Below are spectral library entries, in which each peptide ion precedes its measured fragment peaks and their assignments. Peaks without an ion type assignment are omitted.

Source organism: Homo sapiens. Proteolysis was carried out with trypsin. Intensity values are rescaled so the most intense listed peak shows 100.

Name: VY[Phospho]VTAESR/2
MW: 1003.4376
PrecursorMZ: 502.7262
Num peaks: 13
262.1480 6 y2
302.1342 6 internal-TAE
315.1059 7 a2
343.1042 10 b2
442.1699 8 b3
445.2042 16 y4-NH3
462.2288 34 y4
543.2273 7 b4
545.2589 7 y5-H2O
563.2763 32 y5
662.3466 90 y6
830.3405 4 b7
905.3800 100 y7
Reliability: firm, 99%